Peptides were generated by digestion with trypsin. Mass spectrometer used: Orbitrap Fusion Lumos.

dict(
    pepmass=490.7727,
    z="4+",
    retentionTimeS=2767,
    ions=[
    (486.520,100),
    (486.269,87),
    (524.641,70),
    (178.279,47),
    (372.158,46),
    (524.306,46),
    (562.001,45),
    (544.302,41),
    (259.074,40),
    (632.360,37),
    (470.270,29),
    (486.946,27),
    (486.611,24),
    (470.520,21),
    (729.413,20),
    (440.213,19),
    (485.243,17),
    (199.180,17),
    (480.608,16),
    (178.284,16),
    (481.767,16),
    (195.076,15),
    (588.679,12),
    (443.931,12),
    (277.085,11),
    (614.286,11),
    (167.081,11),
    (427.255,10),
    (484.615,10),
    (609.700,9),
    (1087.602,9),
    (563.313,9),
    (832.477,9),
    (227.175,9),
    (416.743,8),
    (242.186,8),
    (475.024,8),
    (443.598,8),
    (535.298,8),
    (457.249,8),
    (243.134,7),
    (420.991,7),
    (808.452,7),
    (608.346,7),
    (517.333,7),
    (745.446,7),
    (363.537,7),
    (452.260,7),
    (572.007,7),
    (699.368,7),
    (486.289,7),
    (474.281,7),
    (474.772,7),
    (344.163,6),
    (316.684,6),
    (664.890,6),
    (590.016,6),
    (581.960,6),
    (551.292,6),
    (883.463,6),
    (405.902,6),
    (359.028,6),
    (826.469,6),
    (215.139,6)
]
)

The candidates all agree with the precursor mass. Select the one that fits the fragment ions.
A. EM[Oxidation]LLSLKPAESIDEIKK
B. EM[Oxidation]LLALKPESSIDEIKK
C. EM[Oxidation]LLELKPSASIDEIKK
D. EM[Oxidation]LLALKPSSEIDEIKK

Option C, EM[Oxidation]LLELKPSASIDEIKK.

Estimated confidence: near certain
Ions assigned:
int. LL-CO 199.180
int. LE-CO 215.139
int. LL 227.175
int. LK 242.186
int. LE 243.134
b2-H2O 259.074
b2 277.085
y5^2 316.684
b3-H2O 372.158
y11^3 405.902
y7^2 416.743
y12^3 443.598
y12^3 M+1 443.931
y8^2 452.260
precursor-CH4SO^4 474.772
precursor-CH4SO^4 M+1 475.024
b4-H2O 485.243
precursor-H2O^4 486.269
precursor-NH3^4 486.520
y13^3 486.611
y13^3 M+1 486.946
y4 517.333
y14^3 524.306
y14^3 M+1 524.641
y10-H2O^2 535.298
y10^2 544.302
y15^3 562.001
y11^2 608.346
b5-H2O 614.286
y5 632.360
y12^2 664.890
y13^2 729.413
y6 745.446
y7 832.477
y10 1087.602